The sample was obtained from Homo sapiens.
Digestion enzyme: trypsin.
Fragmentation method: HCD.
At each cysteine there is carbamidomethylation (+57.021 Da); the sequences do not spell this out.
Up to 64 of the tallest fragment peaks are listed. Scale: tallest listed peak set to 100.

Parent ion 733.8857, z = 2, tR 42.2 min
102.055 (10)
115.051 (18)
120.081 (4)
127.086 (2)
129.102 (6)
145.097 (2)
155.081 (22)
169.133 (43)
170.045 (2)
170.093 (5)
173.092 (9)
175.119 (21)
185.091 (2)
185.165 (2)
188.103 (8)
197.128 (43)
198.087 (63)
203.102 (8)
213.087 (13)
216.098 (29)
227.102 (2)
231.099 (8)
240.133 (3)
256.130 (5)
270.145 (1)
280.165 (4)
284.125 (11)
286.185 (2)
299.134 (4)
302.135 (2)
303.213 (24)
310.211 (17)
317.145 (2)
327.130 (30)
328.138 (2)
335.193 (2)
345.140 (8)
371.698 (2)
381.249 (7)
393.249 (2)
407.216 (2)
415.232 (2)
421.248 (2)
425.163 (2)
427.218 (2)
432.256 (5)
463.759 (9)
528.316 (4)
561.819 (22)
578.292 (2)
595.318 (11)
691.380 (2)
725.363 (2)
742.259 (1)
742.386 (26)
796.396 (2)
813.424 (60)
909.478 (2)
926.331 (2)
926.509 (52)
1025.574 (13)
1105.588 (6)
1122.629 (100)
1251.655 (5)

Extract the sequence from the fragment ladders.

The precursor appears at m/z 733.8857 with charge 2+; its neutral mass is 1465.757 Da.

The y ladder begins at 19.018 (water plus a proton) and is read from the C-terminus:
y1 175.119: +156.101 = R
y2 303.213: +128.094 = K
y3 432.256: +129.043 = E
y4 595.318: +163.062 = Y
y5 742.386: +147.068 = F
y6 813.424: +71.038 = A
y7 926.509: +113.085 = L/I
y8 1025.574: +99.065 = V
y9 1122.629: +97.055 = P
From the last y ion to the whole peptide (MH+): 344.14 = a stretch of undetermined residues

b ladder (N-terminus first), start = proton (1.007):
b(n) 115.051: +114.044 = a mass that would fit N, or G + G
b(n) 216.098: +101.047 = T
b(n) 345.140: +129.042 = E

So far the sequence reads [114.044]TEPVLAFYEKR, with masses in place of the unread parts. I and L are not distinguished.

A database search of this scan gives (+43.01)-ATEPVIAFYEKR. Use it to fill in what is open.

114.044: (+43.01)-A, 114.043 by calculation
The peptide's calculated mass is 1465.757 Da.

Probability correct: 0.99
Peak identities:
ion	m/z
immonium E	102.055
b1	115.051
immonium F	120.081
int. PV-28	169.133
y1	175.119
a2	188.103
int. PV	197.128
b2-18	198.087
int. TE-28	203.102
int. TE-18	213.087
b2	216.098
int. EP	227.102
int. TE	231.099
y2-17	286.185
y2	303.213
int. PVI	310.211
a3	317.145
b3-18	327.130
b3	345.140
int. PVIA	381.249
y6(2+)	407.216
y3-17	415.232
int. TEPV	427.218
y3	432.256
y7(2+)	463.759
int. PVIAF	528.316
y9(2+)	561.819
y4-17	578.292
y4	595.318
int. PVIAFY	691.380
y5	742.386
y6-17	796.396
y6	813.424
y7-17	909.478
y7	926.509
y8	1025.574
y9	1122.629